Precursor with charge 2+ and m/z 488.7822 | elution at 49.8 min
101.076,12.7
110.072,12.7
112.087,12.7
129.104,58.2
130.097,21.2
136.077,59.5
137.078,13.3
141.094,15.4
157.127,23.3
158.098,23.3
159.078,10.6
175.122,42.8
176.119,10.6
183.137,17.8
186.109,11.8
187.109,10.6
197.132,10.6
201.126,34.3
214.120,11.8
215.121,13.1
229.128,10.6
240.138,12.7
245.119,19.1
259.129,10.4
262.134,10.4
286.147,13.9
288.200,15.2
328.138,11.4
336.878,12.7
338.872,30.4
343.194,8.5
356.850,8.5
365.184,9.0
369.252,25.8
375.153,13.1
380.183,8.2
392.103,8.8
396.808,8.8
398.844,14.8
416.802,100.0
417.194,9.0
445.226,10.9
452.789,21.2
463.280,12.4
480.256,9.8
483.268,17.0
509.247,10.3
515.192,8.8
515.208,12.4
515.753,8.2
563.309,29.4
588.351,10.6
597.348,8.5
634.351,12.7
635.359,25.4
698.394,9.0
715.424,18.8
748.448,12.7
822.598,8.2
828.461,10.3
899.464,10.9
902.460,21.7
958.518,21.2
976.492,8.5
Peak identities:
175.12  y1
715.42  b8
112.09  imm(R-NH3)
Top candidate: FVIGAVAGSR
Est. probability: 0.60
Other contenders: another sequence or form (0.40)
Measured neutral mass: 975.550 Da

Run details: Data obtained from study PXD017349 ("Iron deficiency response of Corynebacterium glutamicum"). Sample: Corynebacterium glutamicum ATCC 13032. Experimental condition: strain: ATCC 13032; genotype: wild type; material: cells; medium: glucose minimal medium; time: late exponential phase; treatment: regular iron; dose: 36 µM iron. Proteins were proteolysed with trypsin. Spectra from TripleTOF 6600.